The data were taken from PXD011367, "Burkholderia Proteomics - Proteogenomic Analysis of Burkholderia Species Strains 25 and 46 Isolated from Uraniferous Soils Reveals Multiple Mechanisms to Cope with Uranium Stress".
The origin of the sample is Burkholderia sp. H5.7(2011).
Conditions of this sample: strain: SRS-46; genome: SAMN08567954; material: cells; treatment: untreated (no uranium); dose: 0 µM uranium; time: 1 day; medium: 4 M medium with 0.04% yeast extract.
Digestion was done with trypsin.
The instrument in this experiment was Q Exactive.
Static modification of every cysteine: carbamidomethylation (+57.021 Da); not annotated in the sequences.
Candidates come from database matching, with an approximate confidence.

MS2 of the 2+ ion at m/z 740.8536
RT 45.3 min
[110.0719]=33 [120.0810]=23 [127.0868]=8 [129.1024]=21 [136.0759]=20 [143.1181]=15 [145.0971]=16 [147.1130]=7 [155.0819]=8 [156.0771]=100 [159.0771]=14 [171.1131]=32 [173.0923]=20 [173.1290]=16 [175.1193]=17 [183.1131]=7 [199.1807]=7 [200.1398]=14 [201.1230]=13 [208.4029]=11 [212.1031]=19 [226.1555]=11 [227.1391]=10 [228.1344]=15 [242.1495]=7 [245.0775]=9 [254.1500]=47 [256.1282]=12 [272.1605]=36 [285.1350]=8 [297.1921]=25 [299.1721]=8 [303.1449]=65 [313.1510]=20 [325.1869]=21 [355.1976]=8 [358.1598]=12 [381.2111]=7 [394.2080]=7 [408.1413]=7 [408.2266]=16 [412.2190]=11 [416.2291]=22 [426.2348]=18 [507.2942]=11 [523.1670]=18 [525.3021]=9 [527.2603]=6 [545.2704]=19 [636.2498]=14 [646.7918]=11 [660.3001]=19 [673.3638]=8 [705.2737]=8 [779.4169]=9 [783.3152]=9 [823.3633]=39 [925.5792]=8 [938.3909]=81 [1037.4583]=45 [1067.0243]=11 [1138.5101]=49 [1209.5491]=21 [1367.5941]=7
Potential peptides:
* LGTATVDYDELFH | near certain
PTMs: none; Calculated mass: 1479.6882 Da; Error: +3.0 ppm; Matched intensity: 72%; Neutral mass: 1479.693 Da
Peaks accounted for:
  156.0771 y1
  303.1449 y2
  416.2291 y3
  545.2704 y4
  660.3001 y5
  823.3633 y6
  938.3909 y7
  1037.4583 y8
  1138.5101 y9
  1209.5491 y10
  171.1131 b2
  272.1605 b3
  285.1350 y2-H2O
  527.2603 y4-H2O
  646.7918 y11-H2O++
  254.1500 b3-H2O
  325.1869 b4-H2O
  426.2348 b5-H2O
  525.3021 b6-H2O
  143.1181 a2
  145.0971 TA-CO internal
  155.0819 TA-H2O internal
  159.0771 GT internal
  173.0923 TA internal
  173.1290 TV-CO internal
  183.1131 TV-H2O internal
  201.1230 TV internal
  245.0775 DE internal
  358.1598 DEL internal
  408.1413 YDE internal
  523.1670 DYDE internal
  110.0719 imm H
  120.0810 imm F
  136.0759 imm Y